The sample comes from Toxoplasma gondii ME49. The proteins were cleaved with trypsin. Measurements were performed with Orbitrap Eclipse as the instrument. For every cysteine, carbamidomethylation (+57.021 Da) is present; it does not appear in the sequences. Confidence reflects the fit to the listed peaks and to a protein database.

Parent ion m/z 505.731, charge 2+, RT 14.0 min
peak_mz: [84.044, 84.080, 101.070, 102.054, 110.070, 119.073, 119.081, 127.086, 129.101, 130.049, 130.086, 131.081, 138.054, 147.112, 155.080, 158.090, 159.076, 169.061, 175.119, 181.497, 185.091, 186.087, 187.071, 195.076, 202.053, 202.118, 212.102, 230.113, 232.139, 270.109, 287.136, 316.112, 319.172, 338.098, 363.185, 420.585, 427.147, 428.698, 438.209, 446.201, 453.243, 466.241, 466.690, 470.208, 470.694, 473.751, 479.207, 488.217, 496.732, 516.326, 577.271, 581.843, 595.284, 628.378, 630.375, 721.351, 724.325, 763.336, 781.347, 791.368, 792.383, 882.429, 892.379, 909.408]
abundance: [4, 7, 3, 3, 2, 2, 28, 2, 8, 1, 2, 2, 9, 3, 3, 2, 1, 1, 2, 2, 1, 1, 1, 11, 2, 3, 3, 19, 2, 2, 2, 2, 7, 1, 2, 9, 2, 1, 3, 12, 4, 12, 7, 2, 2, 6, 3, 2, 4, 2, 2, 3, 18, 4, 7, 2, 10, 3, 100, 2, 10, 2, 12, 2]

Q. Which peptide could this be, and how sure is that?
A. TQGEEFSGR
Match confidence: confident
Other candidates: none close

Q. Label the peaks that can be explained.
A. 84.044: imm. E-H2O; 101.070: imm. Q; 102.054: imm. E; 158.090: y1-NH3; 159.076: internal GE-CO; 169.061: internal GE-H2O; 175.119: y1; 186.087: internal QG; 187.071: internal GE; 202.118: a2; 212.102: b2-H2O; 230.113: b2; 232.139: y2; 270.109: b3-NH3; 287.136: b3; 316.112: internal GEE; 319.172: y3; 446.201: y8-H2O^2; 466.241: y4; 577.271: y5-H2O; 595.284: y5; 724.325: y6; 763.336: y7-H2O; 781.347: y7; 892.379: y8-NH3; 909.408: y8

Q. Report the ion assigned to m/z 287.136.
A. The annotation at m/z 287.136 is b3, which stands for the first 3 residues (TQG), charge 1+.